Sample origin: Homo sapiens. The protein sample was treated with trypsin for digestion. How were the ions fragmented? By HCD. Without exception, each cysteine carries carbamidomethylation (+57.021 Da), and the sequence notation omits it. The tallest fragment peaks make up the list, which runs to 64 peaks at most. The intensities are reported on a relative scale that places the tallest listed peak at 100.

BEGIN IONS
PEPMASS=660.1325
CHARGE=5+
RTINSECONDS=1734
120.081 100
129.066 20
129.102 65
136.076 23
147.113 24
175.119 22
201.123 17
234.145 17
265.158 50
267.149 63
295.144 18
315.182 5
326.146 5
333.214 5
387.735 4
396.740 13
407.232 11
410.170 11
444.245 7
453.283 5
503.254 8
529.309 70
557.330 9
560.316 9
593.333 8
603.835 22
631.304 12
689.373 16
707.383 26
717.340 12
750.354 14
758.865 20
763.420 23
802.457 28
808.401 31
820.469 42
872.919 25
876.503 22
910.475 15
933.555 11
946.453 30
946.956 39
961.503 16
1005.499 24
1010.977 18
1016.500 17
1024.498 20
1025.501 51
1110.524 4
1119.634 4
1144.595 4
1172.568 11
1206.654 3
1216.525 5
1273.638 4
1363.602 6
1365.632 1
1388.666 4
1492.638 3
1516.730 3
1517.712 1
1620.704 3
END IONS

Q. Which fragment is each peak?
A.
- 120.081: imm(F)
- 529.309: y4
- 265.158: y4^2
- 820.469: b8
- 946.956: y16^2 13C
- 808.401: y14^2
- 946.453: y16^2
- 802.457: b8-18
- 707.383: b7
- 872.919: y15^2
- 175.119: y1
- 129.066: internal GA
- 758.865: y13^2
- 1010.977: y17^2
- 201.123: internal SL
- 1016.500: y9
- 689.373: b7-18
- 750.354: y13-17^2
- 631.304: y16^3
- 933.555: b9
- 1388.666: y12
- 1144.595: y10
- 1273.638: y11
- 1110.524: y20^2
- 1516.730: y13

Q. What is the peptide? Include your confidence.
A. LLQHGASLLGSAGAEFEVQDEKSGEVDPKER
Probability: 0.99
Also possible: none

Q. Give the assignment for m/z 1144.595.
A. The m/z 1144.595 peak is y10, meaning the last 10 residues (KSGEVDPKER), charge 1+.

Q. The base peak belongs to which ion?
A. That's imm(F) at m/z 120.081, in other words the immonium ion of phenylalanine.

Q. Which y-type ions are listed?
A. y1, y4, y9, y10, y11, y12, y13, y14, y15, y16, y17 and y20.